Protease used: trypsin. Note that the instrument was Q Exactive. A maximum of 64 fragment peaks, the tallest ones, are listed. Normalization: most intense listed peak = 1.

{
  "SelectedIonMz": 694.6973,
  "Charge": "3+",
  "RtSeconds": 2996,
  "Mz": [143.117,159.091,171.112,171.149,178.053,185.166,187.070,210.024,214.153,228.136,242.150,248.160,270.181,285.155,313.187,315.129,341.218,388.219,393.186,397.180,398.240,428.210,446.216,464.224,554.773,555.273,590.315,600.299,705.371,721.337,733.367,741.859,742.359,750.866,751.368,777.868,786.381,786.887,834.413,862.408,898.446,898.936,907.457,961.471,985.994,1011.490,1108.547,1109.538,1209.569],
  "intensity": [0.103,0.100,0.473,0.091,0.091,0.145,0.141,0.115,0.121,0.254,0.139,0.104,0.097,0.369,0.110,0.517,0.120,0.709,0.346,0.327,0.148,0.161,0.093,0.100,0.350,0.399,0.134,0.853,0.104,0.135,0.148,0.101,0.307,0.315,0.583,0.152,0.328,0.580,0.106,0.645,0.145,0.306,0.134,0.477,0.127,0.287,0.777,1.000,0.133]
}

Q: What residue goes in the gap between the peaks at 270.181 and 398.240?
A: Subtraction gives 128.059, which matches the residue mass of glutamine (Q) (128.059).

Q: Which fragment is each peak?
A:
- 388.219: y4
- 600.299: y6 +PD
- 786.381: y7 +W
- 1011.490: y9 +PQ
- 1108.547: y10 +P
- 554.773: y10²⁺
- 750.866: y14²⁺
- 171.112: b2 +IG
- 270.181: b3 +V
- 398.240: b4 +Q
- 313.187: y3-H2O
- 741.859: y14-H2O²⁺
- 742.359: y14-NH3²⁺
- 777.868: y15-NH3²⁺
- 834.413: y16-NH3²⁺
- 898.446: y17-NH3²⁺
- 143.117: a2
- 214.153: int(QL-CO)
- 228.136: int(VQ)
- 242.150: int(QL)
- 285.155: int(GVQ)
- 341.218: int(VQL)
- 393.186: int(PGHT)
- 159.091: imm(W)
- 555.273: y10²⁺ 13C

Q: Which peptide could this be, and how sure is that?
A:
1) IGVQLAPGHTPPQWPDGPSK (0.99)

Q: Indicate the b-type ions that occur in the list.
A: b2, b3 and b4.

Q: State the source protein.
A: VOC domain-containing protein (RAM_32435, A0A9R0P2B2), residues 47 to 66.